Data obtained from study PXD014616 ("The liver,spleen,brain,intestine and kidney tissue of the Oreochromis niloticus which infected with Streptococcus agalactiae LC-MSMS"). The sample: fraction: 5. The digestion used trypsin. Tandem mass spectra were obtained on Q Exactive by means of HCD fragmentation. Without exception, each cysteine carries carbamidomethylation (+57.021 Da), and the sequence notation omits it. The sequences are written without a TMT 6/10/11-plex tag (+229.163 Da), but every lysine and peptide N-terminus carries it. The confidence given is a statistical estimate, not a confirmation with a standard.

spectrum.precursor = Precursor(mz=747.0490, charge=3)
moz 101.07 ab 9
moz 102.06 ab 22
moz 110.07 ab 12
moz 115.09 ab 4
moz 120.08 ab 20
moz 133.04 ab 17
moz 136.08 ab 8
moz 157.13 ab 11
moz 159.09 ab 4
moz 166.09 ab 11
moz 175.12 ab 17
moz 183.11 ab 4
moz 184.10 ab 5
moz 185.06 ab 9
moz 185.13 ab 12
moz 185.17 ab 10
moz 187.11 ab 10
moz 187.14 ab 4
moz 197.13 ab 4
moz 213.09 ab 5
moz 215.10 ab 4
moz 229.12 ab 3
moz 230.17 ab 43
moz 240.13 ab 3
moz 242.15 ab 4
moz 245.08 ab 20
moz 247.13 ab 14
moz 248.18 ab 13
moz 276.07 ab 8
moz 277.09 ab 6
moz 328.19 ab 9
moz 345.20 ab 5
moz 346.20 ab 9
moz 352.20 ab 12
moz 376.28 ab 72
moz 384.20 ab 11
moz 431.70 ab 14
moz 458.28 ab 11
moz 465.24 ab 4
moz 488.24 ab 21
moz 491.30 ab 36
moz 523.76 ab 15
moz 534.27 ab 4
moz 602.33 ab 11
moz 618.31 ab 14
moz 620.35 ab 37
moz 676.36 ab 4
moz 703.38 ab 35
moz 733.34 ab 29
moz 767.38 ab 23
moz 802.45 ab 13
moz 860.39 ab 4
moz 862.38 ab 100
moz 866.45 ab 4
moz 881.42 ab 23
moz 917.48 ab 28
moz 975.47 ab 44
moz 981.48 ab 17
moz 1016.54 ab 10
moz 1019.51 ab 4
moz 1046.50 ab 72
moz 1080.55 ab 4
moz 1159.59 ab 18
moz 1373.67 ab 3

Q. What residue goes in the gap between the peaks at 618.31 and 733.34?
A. Peak-to-peak difference 115.03; matches aspartate (D), residue mass 115.03.

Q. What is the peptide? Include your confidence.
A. DLCDELALVDVM[+15.9949]EDK
Conf.: 0.99
Not ruled out: nothing close

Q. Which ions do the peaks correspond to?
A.
376.28 → y1 +K
491.30 → y2 +D
620.35 → y3 +E
767.38 → y4 +M[+15.9949]
384.20 → y4++
866.45 → y5 +V
981.48 → y6 +D
1080.55 → y7 +V
345.20 → b1 +D
458.28 → b2 +L
618.31 → b3 +C
733.34 → b4 +D
862.38 → b5 +E
975.47 → b6 +L
1046.50 → b7 +A
1159.59 → b8 +L
602.33 → y3-H2O
703.38 → y4-CH4SO
352.20 → y4-CH4SO++
802.45 → y5-CH4SO
917.48 → y6-CH4SO
1016.54 → y7-CH4SO
157.13 → int LA-CO
185.13 → int LA
187.11 → int VD-CO
215.10 → int VD
245.08 → int DE
276.07 → int CD
277.09 → int M[+15.9949]E
328.19 → int LVD
102.06 → E immonium
133.04 → C(cam) immonium
230.17 → cleaved tag